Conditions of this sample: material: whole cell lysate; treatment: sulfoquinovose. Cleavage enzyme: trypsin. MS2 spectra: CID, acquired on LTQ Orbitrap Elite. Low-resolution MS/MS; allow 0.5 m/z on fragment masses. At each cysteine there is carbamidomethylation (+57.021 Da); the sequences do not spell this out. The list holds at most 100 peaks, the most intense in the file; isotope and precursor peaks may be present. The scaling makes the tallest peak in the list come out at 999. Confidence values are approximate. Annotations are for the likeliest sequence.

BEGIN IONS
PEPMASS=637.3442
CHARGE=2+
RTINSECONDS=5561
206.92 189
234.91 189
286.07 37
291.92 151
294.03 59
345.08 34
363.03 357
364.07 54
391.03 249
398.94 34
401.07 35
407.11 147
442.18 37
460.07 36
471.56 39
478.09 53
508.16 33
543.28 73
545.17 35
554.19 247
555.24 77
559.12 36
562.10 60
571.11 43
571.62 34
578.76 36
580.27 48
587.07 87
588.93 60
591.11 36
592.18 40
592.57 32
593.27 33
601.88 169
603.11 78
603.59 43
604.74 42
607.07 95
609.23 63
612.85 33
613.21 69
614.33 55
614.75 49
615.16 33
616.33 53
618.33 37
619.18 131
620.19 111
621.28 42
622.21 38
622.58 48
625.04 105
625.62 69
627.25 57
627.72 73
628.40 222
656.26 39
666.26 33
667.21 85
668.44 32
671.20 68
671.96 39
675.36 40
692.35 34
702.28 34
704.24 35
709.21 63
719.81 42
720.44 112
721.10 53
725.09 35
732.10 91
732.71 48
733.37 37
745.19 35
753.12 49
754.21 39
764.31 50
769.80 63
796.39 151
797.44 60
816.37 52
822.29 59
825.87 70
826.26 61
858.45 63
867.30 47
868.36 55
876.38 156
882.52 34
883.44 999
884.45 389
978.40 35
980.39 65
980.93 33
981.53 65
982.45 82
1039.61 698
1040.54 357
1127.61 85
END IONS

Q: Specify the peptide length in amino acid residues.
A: 11 residues.

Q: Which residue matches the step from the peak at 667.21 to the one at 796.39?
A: Observed 129.18, residue mass 129.04, matched to glutamate (E).

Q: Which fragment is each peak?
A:
a_2: 206.92
b_2: 234.91
b_3: 291.92
y_2: 294.03
a_4: 363.03
b_4: 391.03
y_3: 407.11
b_5-H2O: 460.07
b_5: 478.09
y_4: 554.19
y_4 iso1: 555.24
y_10(2+): 601.88
b_6: 607.07
prec-H2O(2+): 628.40
y_5: 667.21
b_7-H2O: 702.28
b_7: 720.44
y_6: 796.39
y_6 iso1: 797.44
b_8: 867.30
y_7: 883.44
y_7 iso1: 884.45
b_9: 980.39
y_8: 982.45
y_9: 1039.61
y_9 iso1: 1040.54
b_10: 1127.61

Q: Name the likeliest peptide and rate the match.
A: AYGVSELFLFK
Probability correct: 99%

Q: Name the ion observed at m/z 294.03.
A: You are looking at y_2 at m/z 294.03, which corresponds to the last 2 residues (FK), charge 1+.

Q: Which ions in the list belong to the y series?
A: y2, y3, y4, y5, y6, y7, y8, y9 and y10.

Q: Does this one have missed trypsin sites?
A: None present.